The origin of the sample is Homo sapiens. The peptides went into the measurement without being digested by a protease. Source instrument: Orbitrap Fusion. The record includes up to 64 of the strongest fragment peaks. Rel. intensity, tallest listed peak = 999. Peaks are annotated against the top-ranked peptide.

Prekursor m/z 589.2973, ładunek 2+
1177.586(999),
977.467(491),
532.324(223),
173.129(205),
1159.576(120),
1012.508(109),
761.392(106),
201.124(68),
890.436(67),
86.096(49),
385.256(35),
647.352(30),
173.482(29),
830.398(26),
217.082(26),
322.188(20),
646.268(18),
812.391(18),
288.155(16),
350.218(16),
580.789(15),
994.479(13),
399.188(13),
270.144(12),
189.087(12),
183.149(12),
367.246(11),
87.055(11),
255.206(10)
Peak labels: 1177.586 precursor; 977.467 y8; 532.324 y4; 173.129 a2; 1012.508 b9; 761.392 y6; 201.124 b2; 890.436 y7; 86.096 imm. L/I; 647.352 y5; 217.082 int(SE); 322.188 y2; 646.268 b6; 288.155 b3; 399.188 b4-H2O; 270.144 b3-H2O; 189.087 int(SE-CO); 367.246 int(PLR); 87.055 imm. N
ID: SLSENDPLRF
Confidence in the match: very high, 99%
Lower-ranked matches: none in contention
PTMs: none
Elemental formula: C51H80N14O18
Error: +2.2 ppm
Share of listed intensity explained: 89%
Bonds covered: 7 of 9
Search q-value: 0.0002
Protein: Neuroguidin (NGDN, Q8NEJ9)
Position in protein: 121-130
Species: Homo sapiens
Observed mass: 1176.580 Da
Stretches of unproven order: S1-L2, P7-L8